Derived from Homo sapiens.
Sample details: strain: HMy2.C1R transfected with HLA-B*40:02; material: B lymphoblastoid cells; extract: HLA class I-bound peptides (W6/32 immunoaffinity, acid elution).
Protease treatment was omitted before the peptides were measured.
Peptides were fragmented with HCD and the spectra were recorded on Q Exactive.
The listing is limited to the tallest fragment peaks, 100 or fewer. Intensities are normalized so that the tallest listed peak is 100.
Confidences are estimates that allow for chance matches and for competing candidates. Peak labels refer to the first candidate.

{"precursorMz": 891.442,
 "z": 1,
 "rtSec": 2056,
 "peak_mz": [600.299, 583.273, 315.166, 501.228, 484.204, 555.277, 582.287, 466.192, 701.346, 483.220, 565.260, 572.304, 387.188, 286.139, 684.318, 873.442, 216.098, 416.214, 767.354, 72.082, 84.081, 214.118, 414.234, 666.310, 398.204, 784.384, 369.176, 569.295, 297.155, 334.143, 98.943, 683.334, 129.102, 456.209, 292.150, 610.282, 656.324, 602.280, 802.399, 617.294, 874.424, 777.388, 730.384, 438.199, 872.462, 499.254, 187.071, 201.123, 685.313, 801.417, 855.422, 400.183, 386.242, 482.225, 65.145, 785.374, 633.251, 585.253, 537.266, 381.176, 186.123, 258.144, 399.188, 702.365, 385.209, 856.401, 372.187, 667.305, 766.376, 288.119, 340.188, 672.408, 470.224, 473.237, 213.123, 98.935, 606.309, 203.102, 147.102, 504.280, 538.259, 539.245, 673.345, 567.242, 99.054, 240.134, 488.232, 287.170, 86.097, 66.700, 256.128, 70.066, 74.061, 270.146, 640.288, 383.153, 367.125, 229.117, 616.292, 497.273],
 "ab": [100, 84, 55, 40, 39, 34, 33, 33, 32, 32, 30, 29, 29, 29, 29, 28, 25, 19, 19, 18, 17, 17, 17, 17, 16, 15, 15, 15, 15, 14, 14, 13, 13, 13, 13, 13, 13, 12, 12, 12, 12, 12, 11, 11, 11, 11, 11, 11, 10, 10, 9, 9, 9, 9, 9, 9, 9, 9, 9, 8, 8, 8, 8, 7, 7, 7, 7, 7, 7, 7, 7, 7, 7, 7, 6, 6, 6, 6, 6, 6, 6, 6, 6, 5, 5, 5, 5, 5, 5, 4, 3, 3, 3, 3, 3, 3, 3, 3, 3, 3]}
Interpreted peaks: 292.15 y3; 606.31 y6; 187.07 b2; 286.14 b3; 387.19 b4; 501.23 b5; 600.30 b6; 701.35 b7; 802.40 b8; 488.23 y5-NH3; 369.18 b4-H2O; 483.22 b5-H2O; 484.20 b5-NH3; 582.29 b6-H2O; 583.27 b6-NH3; 683.33 b7-H2O; 684.32 b7-NH3; 784.38 b8-H2O; 785.37 b8-NH3; 258.14 a3; 473.24 a5; 572.30 a6; 186.12 int. NV-CO; 201.12 int. VT; 203.10 int. TT; 214.12 int. NV; 216.10 int. TN; 229.12 int. EV; 297.16 int. VTN-H2O; 315.17 int. VTN; 414.23 int. VTNV; 416.21 int. TNVT; 72.08 Imm-V; 74.06 Imm-T
First choice: GEVTNVTTA - very high, 99%
PTMs: none
Elemental formula: C36H62N10O16
Calculated monoisotopic mass: 890.4345 Da
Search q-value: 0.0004
Protein match: Nuclear receptor-binding protein (NRBP1, Q9UHY1)
Protein positions: 248-256
Species: Homo sapiens